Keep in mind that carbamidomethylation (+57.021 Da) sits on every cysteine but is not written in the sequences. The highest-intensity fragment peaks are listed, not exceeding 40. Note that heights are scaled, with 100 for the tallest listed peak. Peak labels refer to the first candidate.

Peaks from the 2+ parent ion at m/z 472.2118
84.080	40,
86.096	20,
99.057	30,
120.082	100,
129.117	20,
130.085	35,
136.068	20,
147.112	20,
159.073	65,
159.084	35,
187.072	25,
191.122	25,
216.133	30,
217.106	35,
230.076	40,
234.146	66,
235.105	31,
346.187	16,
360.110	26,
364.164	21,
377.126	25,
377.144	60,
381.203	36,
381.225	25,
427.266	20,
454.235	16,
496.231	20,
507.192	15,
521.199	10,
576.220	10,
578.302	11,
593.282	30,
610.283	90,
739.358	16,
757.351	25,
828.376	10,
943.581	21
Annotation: 147.112 is y1+ +K; 234.146 is y2+ +S; 496.231 is y4+ +DF; 610.283 is y5+ +N; 757.351 is y6+ +F; 828.376 is y7+ +A; 187.072 is b2+ +DA; 130.085 is y1-NH3+; 216.133 is y2-H2O+; 377.144 is internal FND; 84.080 is imm K-NH3; 120.082 is imm F
Best match: DAFNDFSK
Confidence: near certain, 99%
Calculated monoisotopic mass: 942.4083 Da
Share of listed intensity explained: 46%

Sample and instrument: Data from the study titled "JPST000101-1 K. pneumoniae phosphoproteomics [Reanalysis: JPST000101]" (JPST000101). Source organism: Klebsiella pneumoniae. Sample details: extract: phosphopeptide enrichment. The peptides result from digestion with trypsin. The instrument used was TripleTOF 5600.